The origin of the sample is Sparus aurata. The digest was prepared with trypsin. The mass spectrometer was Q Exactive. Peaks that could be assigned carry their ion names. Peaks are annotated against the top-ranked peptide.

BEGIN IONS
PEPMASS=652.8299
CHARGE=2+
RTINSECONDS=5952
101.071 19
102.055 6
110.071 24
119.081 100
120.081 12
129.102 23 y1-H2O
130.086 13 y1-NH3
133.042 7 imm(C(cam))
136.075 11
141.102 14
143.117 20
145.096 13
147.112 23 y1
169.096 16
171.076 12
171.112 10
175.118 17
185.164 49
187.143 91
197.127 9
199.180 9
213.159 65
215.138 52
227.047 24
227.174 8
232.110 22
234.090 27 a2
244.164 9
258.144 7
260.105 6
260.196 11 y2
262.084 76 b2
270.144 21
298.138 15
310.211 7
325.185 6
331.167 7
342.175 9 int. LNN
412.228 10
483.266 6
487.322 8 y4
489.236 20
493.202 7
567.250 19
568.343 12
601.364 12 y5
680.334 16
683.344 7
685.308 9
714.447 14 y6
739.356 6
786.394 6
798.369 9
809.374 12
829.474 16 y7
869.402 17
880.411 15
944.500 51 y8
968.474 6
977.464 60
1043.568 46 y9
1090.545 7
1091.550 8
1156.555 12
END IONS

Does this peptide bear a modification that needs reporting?
Yes, it is modified: carbamidomethylation on C2.

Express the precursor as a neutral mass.
Using (m/z − 1.00728) × 2, the mass is 1303.645 Da.

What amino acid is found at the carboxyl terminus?
Lysine, i.e. K.

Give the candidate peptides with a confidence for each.
TC(cam)VDDLNNLLK (confidence 99%)
Likely co-fragmented peptide: LVIPAELGYGDR (2+), giving y1 (175.12) | b2 (213.16) | y5 (567.25) | y6 (680.33) | y7 (809.37) | y8 (880.41) | y9 (977.46) | y10 (1090.55)